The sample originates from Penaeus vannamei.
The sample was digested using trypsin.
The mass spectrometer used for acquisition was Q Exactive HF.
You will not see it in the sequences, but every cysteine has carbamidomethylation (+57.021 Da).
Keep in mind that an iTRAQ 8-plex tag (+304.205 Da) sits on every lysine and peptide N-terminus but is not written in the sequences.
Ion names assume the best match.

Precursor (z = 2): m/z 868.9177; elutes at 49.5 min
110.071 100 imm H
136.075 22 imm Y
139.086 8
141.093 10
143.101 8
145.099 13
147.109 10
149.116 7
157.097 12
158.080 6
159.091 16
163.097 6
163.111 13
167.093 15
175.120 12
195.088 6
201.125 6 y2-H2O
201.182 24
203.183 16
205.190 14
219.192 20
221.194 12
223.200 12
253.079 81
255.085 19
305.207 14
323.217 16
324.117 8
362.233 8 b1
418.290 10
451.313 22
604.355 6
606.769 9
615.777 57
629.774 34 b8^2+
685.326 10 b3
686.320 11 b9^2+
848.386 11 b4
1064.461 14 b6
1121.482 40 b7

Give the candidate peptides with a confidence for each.
#1 GCYYTDGHLFSL, probability 99%

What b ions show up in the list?
b1, b3, b4, b6, b7, b8 and b9.

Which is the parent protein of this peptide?
Hemolymph clottable protein (A8DR94), residues 1526 to 1537; number of other genes with the same peptide: 1.

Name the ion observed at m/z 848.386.
m/z 848.386 is b4: the first 4 residues (GCYY), charge 1+.